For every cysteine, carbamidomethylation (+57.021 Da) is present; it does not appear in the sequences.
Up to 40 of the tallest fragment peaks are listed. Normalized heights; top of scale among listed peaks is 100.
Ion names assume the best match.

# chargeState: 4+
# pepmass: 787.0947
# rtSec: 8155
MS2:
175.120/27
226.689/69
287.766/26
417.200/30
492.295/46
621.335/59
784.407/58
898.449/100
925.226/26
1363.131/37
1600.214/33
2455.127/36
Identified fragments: 175.120: y1, 492.295: y4, 621.335: y5, 784.407: y6, 898.449: y7
Likeliest peptide: MTEEEVEM(+15.99)LVAGHEDSNGCINYEAFVR
Confidence: outside chance, 30%
Could also be: M(+15.99)TEEEVEMLVAGHEDSNGCINYEAFVR [outside chance, 30%]
Localization is not certain.
Measured neutral mass: 3144.350 Da

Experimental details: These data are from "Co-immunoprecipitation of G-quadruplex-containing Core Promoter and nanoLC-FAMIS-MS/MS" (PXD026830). Organism: Homo sapiens. The study asks how G-quadruplex structures in core promoter DNA influence transcription by identifying nuclear proteins that bind a biotin-labeled G4-forming core promoter DNA. Pull-downs with HEK293T nuclear extract were done with or without the G4-stabilizing ligand TMPyP4 (20 µM). Conditions of this sample: strain: HEK293T; material: nuclear extract; extract: pull-down with biotinylated G4-containing core promoter DNA; treatment: TMPyP4; dose: 20 µM. Proteolysis: trypsin. Setup: Orbitrap Exploris 480, HCD.